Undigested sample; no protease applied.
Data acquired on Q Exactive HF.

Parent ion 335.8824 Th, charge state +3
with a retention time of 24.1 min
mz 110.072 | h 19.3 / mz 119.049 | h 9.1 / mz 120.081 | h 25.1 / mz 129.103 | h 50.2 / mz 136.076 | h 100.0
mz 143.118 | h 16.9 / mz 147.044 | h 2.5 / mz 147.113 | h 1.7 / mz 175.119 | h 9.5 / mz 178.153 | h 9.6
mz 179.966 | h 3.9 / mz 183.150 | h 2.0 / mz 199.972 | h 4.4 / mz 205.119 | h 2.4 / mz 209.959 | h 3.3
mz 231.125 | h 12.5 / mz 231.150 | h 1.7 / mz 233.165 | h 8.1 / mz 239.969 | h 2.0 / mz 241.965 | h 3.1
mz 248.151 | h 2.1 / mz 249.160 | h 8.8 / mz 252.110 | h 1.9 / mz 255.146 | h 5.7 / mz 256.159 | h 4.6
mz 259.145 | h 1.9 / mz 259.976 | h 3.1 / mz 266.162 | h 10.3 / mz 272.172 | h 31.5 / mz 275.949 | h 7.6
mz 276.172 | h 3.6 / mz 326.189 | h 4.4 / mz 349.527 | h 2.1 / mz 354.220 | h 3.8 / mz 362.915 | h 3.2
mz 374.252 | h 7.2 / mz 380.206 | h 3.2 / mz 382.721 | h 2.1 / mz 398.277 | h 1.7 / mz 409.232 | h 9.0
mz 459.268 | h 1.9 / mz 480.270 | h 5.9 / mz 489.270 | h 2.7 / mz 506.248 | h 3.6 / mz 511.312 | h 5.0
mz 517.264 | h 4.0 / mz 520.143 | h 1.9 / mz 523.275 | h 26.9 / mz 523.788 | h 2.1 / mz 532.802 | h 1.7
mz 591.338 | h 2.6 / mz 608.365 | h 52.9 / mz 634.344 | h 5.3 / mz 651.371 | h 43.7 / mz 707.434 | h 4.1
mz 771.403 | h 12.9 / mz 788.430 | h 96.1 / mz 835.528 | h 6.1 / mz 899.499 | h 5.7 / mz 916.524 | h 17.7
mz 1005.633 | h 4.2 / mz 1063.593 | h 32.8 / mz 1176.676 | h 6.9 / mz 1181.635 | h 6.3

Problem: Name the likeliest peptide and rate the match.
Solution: {"GLKVPHARK": "high"}

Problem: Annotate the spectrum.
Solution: 110.07: Imm-H | 129.10: y(1)-H2O | 143.12: a(2) | 147.11: y(1) | 256.16: y(4)++ | 354.22: y(6)++ | 374.25: y(3) | 398.28: b(4) | 511.31: y(4) | 591.34: y(5)-NH3 | 608.37: y(5) | 707.43: y(6) | 835.53: y(7) | 1005.63: prec
Likely co-fragmented peptide: YLFKHKNHPR, 4+, precursor 335.69. Ions: 175.12: y(1) | 272.17: y(2) | 409.23: y(3) | 523.28: y(4) | 651.37: y(5) | 788.43: y(6) | 916.52: y(7) | 1063.59: y(8) | 1176.68: y(9)